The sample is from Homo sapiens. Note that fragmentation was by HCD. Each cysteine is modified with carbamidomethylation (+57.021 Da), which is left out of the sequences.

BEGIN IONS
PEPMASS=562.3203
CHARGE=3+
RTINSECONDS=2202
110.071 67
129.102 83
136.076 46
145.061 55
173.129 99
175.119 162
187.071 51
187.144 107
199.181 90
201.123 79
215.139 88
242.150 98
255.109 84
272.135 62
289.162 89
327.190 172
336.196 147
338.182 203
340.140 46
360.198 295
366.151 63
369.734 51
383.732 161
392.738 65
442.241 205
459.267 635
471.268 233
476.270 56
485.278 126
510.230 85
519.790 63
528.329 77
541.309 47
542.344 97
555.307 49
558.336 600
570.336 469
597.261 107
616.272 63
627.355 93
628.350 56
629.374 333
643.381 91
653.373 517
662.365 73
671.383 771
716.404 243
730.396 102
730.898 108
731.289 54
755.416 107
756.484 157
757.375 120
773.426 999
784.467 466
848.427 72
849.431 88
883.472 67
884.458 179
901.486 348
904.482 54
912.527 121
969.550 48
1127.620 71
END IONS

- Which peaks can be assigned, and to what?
  773.426 (y_8); 671.383 (b_6); 459.267 (y_4); 558.336 (y_5); 653.373 (b_6-H2O); 570.336 (b_5); 784.467 (b_7); 901.486 (y_9); 629.374 (y_6); 360.198 (y_3); 716.404 (y_7); 471.268 (b_4); 442.241 (y_4-NH3); 884.458 (y_9-NH3); 327.190 (b_6-H2O^2+); 175.119 (y_1); 383.732 (b_7-H2O^2+); 336.196 (b_6^2+); 485.278 (b_9^2+); 912.527 (b_8); 187.144 (int. TL-CO); 755.416 (y_8-H2O); 173.129 (int. VT-CO); 242.150 (int. LQ); 542.344 (a_5); 289.162 (y_2); 215.139 (int. TL); 201.123 (int. VT); 1127.620 (b_11); 883.472 (y_9-H2O); 392.738 (b_7^2+); 519.790 (b_10-H2O^2+); 272.135 (y_2-NH3); 476.270 (b_9-H2O^2+); 145.061 (int. GS); 555.307 (b_11-H2O^2+); 969.550 (b_9); 541.309 (y_5-NH3)

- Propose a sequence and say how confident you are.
  RQSVVTLQGSAVVANR - very strong

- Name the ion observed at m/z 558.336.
  At m/z 558.336: y_5, corresponding to the last 5 residues (VVANR), charge 1+.

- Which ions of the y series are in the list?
  y1, y2, y3, y4, y5, y6, y7, y8 and y9.

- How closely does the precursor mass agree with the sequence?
  We calculate m/z 562.3199, so the error is +0.6 ppm.